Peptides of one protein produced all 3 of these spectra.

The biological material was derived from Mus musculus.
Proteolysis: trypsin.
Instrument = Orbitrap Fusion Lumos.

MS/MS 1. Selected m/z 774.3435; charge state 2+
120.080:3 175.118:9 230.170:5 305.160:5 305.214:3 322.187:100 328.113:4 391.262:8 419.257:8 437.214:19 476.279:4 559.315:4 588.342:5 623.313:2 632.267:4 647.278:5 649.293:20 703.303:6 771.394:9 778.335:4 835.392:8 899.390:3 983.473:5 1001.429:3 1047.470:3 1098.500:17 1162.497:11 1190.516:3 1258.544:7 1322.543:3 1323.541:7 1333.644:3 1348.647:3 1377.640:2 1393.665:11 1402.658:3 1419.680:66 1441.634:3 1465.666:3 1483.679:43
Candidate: (tmtpro)-NGM(ox)M(ox)EPDDFR (near certain)
Annotation:
- y1, 175.118
- y2, 322.187
- y3, 437.214
- y5, 649.293
- y6, 778.335
- b1, 419.257
- b2, 476.279
- b3, 623.313
- b5, 899.390
- y2-NH3, 305.160
- y5-NH3, 632.267
- b3-CH4SO, 559.315
- b5-CH4SO, 835.392
- b7-CH4SO, 1047.470
- b8-CH4SO, 1162.497
- a1, 391.262
- internal PDD, 328.113
- immonium F, 120.080
- tag ion, 305.214

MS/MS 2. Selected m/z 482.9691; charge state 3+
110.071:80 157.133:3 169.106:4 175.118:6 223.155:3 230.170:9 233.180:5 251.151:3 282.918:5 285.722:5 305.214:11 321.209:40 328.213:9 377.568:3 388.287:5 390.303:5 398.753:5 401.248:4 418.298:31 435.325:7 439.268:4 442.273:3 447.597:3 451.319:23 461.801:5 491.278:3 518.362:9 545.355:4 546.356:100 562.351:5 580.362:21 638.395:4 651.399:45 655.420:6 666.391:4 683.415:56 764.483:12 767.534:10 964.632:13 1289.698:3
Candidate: (tmtpro)-LQHLAEK(tmtpro) (near certain)
Annotation:
- y1, 451.319
- y2, 580.362
- y3, 651.399
- y4, 764.483
- b1, 418.298
- b2, 546.356
- b3, 683.415
- b4++, 398.753
- y2-H2O, 562.351
- y5-H2O++, 442.273
- b3-NH3, 666.391
- a1, 390.303
- a2, 518.362
- a3, 655.420
- internal HL-CO, 223.155
- internal HL, 251.151
- immonium H, 110.071
- tag ion, 305.214

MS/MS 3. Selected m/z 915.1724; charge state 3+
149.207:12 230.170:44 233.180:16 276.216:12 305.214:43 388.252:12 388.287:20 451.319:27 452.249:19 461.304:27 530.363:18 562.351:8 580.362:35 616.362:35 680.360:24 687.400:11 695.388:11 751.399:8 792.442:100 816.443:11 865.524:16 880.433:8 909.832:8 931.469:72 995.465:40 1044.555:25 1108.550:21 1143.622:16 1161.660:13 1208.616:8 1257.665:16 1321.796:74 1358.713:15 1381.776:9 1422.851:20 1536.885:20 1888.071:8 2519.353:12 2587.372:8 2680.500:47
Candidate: (tmtpro)-M(ox)LDAEDIVNTPK(tmtpro)PDEK(tmtpro) (near certain)
Annotation:
- y1, 451.319
- y2, 580.362
- y3, 695.388
- y4, 792.442
- y6, 1321.796
- y7, 1422.851
- y8, 1536.885
- b1, 452.249
- b3, 680.360
- b4, 751.399
- b5, 880.433
- b6, 995.465
- b7, 1108.550
- y2-H2O, 562.351
- b3-CH4SO, 616.362
- b4-CH4SO, 687.400
- b5-CH4SO, 816.443
- b6-CH4SO, 931.469
- b7-CH4SO, 1044.555
- b8-CH4SO, 1143.622
- b9-CH4SO, 1257.665
- b10-CH4SO, 1358.713
- b12-CH4SO, 1888.071
- internal PK(tmtpro), 530.363
- tag ion, 305.214

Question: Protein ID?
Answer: Alpha-actinin-3 (Actn3, O88990).

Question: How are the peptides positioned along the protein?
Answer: MLDAEDIVNTPKPDEK (234-249), LQHLAEK (405-411), NGMMEPDDFR (776-785).

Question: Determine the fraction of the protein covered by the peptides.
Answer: 4% coverage, from 33 of 900 residues.